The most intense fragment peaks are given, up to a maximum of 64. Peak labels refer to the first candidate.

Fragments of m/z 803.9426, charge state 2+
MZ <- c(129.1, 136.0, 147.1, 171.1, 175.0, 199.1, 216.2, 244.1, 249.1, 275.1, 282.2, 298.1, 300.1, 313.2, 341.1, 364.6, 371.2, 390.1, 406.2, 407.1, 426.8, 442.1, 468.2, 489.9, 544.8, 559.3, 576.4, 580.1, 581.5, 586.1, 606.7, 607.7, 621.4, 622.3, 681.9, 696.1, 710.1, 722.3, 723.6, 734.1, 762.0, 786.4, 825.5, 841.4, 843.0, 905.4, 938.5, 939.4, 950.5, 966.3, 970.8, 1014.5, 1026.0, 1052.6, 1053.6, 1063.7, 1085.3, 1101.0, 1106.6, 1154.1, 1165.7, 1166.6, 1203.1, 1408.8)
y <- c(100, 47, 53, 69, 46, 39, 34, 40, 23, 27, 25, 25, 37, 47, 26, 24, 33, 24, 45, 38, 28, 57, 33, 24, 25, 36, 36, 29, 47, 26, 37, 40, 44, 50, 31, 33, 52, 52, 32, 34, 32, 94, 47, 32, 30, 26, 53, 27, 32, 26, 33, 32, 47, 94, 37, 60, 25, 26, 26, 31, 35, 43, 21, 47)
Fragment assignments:
- 147.1: y1
- 468.2: y4
- 581.5: y5
- 825.5: y7
- 938.5: y8
- 1052.6: y9
- 1165.7: y10
- 1408.8: y12
- 199.1: b2
- 313.2: b3
- 442.1: b4
- 129.1: y1-H2O
- 171.1: a2
- 939.4: y8 isotope
- 1053.6: y9 isotope
Interpretation: VVNEINIEDLHLAK (0.99)
Modifications: none | Molecular formula: C71H119N19O23 | Calculated mass: 1605.8726 Da | Mass error: -1.2 ppm | Measured neutral mass: 1605.871 Da | Order taken from the database: E8-D9, H11-A13

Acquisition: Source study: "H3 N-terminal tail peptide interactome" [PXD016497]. The sample comes from Xenopus laevis. Experimental condition: material: egg extract; extract: biotinylated H3.3 N-terminal tail peptide pull-down, streptavidin beads. Proteolysis: trypsin. Mass spectrometer: Orbitrap Fusion. Fragmentation method: HCD. Low-resolution MS/MS; allow 0.5 m/z on fragment masses.